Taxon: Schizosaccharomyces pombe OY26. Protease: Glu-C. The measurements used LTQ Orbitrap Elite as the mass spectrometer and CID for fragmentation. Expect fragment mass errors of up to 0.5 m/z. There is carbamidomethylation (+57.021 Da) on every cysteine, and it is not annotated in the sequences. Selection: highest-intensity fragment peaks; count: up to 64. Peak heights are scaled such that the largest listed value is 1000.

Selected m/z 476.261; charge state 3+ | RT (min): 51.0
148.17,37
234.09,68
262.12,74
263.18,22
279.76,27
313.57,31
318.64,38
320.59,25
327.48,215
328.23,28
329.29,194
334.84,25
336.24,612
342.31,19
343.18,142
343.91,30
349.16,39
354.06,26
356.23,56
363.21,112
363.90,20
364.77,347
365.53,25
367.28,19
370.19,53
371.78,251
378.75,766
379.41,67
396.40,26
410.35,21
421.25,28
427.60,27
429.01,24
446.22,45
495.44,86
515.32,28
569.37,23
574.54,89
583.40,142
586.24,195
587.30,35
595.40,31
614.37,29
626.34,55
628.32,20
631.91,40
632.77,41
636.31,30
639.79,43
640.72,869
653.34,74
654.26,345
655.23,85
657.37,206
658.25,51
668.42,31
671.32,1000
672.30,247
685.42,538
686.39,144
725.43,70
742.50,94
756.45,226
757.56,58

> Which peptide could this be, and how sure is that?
{"NFKPVVAPKPSNE": 0.99}

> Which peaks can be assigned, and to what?
671.32: y6, 640.72: b12^2, 378.75: b7^2, 336.24: y6^2, 685.42: b6, 371.78: y7^2, 672.30: y6+i, 756.45: b7, 586.24: b5, 686.39: b6+i, 583.40: b11^2 or y11^2, 343.18: b6^2, 742.50: y7, 574.54: b11-H2O^2 or y11-H2O^2, 234.09: a2, 757.56: b7+i, 446.22: y4, 349.16: y3, 148.17: y1, 587.30: b5+i, 421.25: y8^2

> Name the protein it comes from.
Dihydrolipoyllysine-residue acetyltransferase component of pyruvate dehydrogenase complex, mitochondrial (lat1, O59816), residues 222 to 234.

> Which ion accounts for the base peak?
What appears at m/z 671.32 is y6, namely the last 6 residues (PKPSNE), charge 1+.

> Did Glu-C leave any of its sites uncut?
None were missed.

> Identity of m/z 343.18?
m/z 343.18 is identified as b6^2, representing the first 6 residues (NFKPVV), charge 2+.